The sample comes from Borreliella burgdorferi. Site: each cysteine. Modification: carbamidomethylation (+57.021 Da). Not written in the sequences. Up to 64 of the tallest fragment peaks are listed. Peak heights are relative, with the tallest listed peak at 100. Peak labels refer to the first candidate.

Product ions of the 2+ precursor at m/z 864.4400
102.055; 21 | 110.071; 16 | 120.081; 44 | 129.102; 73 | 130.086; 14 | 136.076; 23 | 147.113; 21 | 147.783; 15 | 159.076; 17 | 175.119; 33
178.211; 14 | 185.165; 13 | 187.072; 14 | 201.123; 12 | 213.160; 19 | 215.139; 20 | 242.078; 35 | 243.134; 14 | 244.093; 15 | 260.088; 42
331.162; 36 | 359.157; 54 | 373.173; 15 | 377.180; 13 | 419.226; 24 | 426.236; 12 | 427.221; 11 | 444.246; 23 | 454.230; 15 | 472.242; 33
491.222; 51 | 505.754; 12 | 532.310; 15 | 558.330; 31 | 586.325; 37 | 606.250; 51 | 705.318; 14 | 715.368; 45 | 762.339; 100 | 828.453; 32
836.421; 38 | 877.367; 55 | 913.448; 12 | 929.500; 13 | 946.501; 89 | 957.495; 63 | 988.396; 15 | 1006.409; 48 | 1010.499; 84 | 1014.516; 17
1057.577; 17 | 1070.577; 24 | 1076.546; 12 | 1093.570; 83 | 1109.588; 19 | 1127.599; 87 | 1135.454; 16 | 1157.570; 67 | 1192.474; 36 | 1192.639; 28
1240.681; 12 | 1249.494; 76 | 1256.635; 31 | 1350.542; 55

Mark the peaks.
147.113: y1, 419.226: y4, 532.310: y5, 913.448: y8, 1010.499: y9, 505.754: y9^2, 1157.570: y10, 1256.635: y11, 260.088: b3, 359.157: b4, 472.242: b5, 129.102: y1-H2O, 130.086: y1-NH3, 946.501: y9-CH4SO, 1093.570: y10-CH4SO, 1192.639: y11-CH4SO, 242.078: b3-H2O, 454.230: b5-H2O, 331.162: a4, 444.246: a5, 120.081: imm F

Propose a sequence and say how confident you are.
  GSDVLVFPSM(ox)FLGNTK (confidence 0.99)

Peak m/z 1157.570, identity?
m/z 1157.570 is y10: the last 10 residues (FPSMFLGNTK), charge 1+.